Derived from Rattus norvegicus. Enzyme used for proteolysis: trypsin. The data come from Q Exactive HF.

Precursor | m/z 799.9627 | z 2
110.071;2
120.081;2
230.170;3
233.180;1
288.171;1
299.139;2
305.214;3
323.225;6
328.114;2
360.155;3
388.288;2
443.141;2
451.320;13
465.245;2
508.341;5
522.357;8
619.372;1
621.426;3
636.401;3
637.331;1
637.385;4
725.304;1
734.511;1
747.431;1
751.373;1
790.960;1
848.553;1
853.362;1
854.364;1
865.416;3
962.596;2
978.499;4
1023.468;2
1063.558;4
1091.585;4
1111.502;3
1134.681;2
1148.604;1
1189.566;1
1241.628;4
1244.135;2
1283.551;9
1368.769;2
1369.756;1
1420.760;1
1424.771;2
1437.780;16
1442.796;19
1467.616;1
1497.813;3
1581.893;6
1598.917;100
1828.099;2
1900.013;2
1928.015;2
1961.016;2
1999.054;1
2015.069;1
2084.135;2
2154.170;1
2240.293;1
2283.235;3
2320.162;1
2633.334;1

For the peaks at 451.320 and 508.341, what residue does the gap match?
Here the gap is 57.021, a match for glycine (G) with its residue mass of 57.021.

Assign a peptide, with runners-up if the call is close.
[TMTpro]-C[Carbamidomethyl]TANNLLGK[TMTpro]
Match probability: 99%
Other possibilities: none in contention

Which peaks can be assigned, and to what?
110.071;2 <none>
120.081;2 <none>
230.170;3 <none>
233.180;1 <none>
288.171;1 <none>
299.139;2 <none>
305.214;3 <tag ion>
323.225;6 <none>
328.114;2 <none>
360.155;3 <none>
388.288;2 <none>
443.141;2 <none>
451.320;13 <y1>
465.245;2 <b1>
508.341;5 <y2>
522.357;8 <none>
619.372;1 <none>
621.426;3 <y3>
636.401;3 <none>
637.331;1 <b3>
637.385;4 <none>
725.304;1 <none>
734.511;1 <y4>
747.431;1 <none>
751.373;1 <b4>
790.960;1 <p-H2O++>
848.553;1 <y5>
853.362;1 <none>
854.364;1 <none>
865.416;3 <b5>
962.596;2 <y6>
978.499;4 <b6>
1023.468;2 <none>
1063.558;4 <none>
1091.585;4 <b7>
1111.502;3 <none>
1134.681;2 <y8>
1148.604;1 <b8>
1189.566;1 <none>
1241.628;4 <none>
1244.135;2 <none>
1283.551;9 <none>
1368.769;2 <none>
1369.756;1 <none>
1420.760;1 <none>
1424.771;2 <none>
1437.780;16 <none>
1442.796;19 <none>
1467.616;1 <none>
1497.813;3 <none>
1581.893;6 <none>
1598.917;100 <p>
1828.099;2 <none>
1900.013;2 <none>
1928.015;2 <none>
1961.016;2 <none>
1999.054;1 <none>
2015.069;1 <none>
2084.135;2 <none>
2154.170;1 <none>
2240.293;1 <none>
2283.235;3 <none>
2320.162;1 <none>
2633.334;1 <none>

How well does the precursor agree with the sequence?
The calculated m/z equals 799.9626; accordingly, the error equals +0.1 ppm.

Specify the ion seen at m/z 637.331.
m/z 637.331, ion b3, the first 3 residues (CTA), charge 1+.

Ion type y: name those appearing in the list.
y1, y2, y3, y4, y5, y6 and y8.